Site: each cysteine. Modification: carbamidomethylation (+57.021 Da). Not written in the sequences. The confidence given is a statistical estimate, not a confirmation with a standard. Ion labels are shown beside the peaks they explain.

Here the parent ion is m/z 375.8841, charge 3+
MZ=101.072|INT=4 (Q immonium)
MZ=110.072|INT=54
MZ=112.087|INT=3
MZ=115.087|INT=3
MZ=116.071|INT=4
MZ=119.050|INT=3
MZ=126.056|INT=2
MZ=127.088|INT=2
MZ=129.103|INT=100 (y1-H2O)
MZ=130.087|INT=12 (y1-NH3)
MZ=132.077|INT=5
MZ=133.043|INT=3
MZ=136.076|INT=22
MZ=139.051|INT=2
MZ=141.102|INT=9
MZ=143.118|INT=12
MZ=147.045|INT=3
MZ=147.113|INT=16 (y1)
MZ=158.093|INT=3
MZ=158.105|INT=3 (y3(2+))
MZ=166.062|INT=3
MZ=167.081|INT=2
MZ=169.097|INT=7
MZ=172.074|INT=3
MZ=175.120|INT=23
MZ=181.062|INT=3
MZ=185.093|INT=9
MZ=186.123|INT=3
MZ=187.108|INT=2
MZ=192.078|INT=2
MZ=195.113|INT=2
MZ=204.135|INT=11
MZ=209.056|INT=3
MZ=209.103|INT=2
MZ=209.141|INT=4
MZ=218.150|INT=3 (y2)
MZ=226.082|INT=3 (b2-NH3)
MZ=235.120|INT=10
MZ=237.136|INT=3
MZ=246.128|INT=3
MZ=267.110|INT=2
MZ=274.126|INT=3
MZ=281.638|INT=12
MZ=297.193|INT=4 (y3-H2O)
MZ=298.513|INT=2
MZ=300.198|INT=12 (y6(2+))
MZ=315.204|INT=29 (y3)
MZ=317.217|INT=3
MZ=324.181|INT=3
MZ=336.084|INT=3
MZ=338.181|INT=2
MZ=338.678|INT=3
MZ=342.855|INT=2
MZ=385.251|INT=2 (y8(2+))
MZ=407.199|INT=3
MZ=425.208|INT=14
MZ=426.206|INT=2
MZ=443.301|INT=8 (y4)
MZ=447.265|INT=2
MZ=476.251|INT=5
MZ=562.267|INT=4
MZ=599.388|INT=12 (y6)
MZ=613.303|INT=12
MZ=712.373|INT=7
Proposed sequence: NQNGLGVKPAK, very strong
Calculated mass: 1124.6302 Da
Mass error: +0.2 ppm
Intensity explained: 40%
Protein match: Delta-12 fatty acid desaturase (ods, Q7S463)
Location: 466-476
Observed mass: 1124.630 Da
Residues the ladder does not order: N1-N3, G4-L5, G6-V7

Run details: Derived from Neurospora crassa. Conditions of this sample: strain: FGSC 2489; genotype: wild type; medium: Vogel's salts, pre-grown on 2% sucrose; treatment: D-xylose; dose: 2 mM; time: 2 minute. Protein digestion was performed with trypsin. Instrument used: Q Exactive.